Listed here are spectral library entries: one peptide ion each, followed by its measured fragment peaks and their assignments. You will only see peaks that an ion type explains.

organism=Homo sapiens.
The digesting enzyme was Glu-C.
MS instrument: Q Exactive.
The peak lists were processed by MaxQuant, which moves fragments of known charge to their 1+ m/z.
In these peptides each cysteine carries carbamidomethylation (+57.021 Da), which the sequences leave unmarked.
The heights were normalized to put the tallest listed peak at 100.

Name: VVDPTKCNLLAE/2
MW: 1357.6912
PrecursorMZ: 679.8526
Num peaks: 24
102.055 14 imm E
130.050 12 y1-H2O
148.060 67 y1
157.133 7 internal-LA-CO
171.149 100 a2
185.128 11 internal-LA
199.144 55 b2
199.180 6 internal-LL-CO
201.087 7 y2-H2O
219.097 70 y2
227.175 4 internal-LL
228.134 5 internal-NL
314.170 29 b3
327.202 10 internal-PTK
332.178 6 y3
388.164 9 internal-CNL
516.259 5 internal-KCNL
601.275 5 internal-PTKCN
714.361 23 internal-PTKCNL
914.437 33 b8
999.526 18 a9
1027.522 35 b9
1045.535 20 y9
1160.563 7 y10
Probability: 99%

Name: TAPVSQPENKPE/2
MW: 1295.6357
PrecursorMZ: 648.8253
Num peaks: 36
101.071 9 imm Q
102.055 3 imm E
145.097 41 a2
148.060 5 y1
169.097 4 internal-AP
169.133 93 internal-PV-CO
173.092 24 b2
197.128 67 internal-PV
216.098 9 internal-SQ
226.118 9 internal-QP
227.102 5 y2-H2O
243.145 22 internal-NK
245.113 76 y2
266.150 7 internal-PVS-H2O
270.144 16 b3
284.160 23 internal-PVS
313.148 2 internal-SQP
341.145 18 internal-PEN
341.218 3 a4
369.212 4 b4
373.207 11 y3
412.219 28 internal-PVSQ
469.240 79 y4-H2O
487.250 9 y4
553.777 6 y10-H2O²⁺
566.291 8 b6-H2O
638.315 4 internal-PVSQPE
696.320 6 y6-NH3
713.346 97 y6
823.392 4 y7-H2O
824.380 10 y7-NH3
911.414 4 y8-NH3
928.437 51 y8
1027.504 8 y9
1107.533 13 y10-NH3
1124.557 100 y10
Probability: 99%

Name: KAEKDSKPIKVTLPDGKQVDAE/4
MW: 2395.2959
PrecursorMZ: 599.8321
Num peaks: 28
219.097 20 y2
339.238 8 internal-KPI
398.204 8 internal-PDGK
457.277 8 b4
526.261 11 internal-PDGKQ
554.292 20 b5-H2O
572.304 20 b5
625.331 16 internal-PDGKQV
652.438 14 internal-PIKVTL
654.384 14 b12-H2O²⁺
746.368 14 y7
770.404 14 b7-NH3
787.430 32 b7
861.396 17 y8
940.438 24 y9-H2O
958.448 100 y9
997.570 16 b9
1125.662 22 b10
1206.717 18 b11-H2O
1224.730 29 b11
1325.781 18 b12
1410.868 28 a13
1420.848 39 b13-H2O
1438.863 70 b13
1707.968 9 b16
1836.061 11 b17
2063.188 9 b19
2178.218 9 b20
Probability: 99%

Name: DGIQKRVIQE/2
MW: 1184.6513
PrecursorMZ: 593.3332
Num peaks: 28
84.045 12 imm E-H2O
84.081 19 imm K-NH3
86.097 100 imm L/I
88.040 4 a1
101.071 15 imm Q
102.055 7 imm E
130.050 4 y1-H2O
148.060 9 y1
173.056 4 b2
258.108 21 y2-H2O
258.144 9 a3
259.093 17 y2-NH3
276.119 10 y2
286.140 10 b3
644.373 10 y5
698.394 6 b6
769.467 7 a7
772.468 17 y6
797.463 5 b7
882.558 12 a8
883.497 4 y7-NH3
900.526 25 y7
910.549 14 b8
1013.611 5 y8
1038.603 12 b9
1053.607 5 y9-NH3
1070.632 31 y9
1185.658 74 prec
Probability: 99%